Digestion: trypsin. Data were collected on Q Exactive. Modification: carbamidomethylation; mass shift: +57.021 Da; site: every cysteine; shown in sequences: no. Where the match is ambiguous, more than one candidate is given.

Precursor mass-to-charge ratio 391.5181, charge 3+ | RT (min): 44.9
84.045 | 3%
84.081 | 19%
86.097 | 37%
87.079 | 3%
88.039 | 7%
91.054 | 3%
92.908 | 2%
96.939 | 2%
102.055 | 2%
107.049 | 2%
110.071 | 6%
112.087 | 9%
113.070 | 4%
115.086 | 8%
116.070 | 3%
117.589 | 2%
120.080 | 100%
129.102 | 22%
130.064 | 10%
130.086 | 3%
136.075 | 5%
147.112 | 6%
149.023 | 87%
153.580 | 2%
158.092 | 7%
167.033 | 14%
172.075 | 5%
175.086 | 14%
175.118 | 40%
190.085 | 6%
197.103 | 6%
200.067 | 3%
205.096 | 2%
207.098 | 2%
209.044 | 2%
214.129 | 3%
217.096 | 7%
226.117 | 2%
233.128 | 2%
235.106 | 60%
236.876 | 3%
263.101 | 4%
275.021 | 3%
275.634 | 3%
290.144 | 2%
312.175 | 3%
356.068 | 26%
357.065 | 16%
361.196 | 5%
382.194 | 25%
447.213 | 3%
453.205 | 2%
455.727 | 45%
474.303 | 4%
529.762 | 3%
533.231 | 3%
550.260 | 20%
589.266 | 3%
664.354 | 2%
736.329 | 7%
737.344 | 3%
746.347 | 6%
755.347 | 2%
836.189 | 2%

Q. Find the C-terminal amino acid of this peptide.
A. Residue: arginine (R).

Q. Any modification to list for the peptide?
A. No modification to report.

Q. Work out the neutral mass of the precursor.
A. 1171.532 Da, which is the difference m/z − 1.00728 multiplied by 3.

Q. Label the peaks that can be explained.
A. 175.118 y1 +R, 290.144 y2 +D, 453.205 y3 +Y, 550.260 y4 +P, 275.634 y4(2+), 382.194 y6(2+) +GR, 455.727 y7(2+) +F, 263.101 b2 +DF, 158.092 y1-NH3, 533.231 y4-NH3, 746.347 y6-NH3, 447.213 y7-NH3(2+), 88.039 a1, 235.106 a2, 205.096 FG internal, 214.129 GR internal, 361.196 FGR internal, 112.087 imm R-NH3, 120.080 imm F, 136.075 imm Y

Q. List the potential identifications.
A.
1) DFFGRPYDR (confidence 0.99)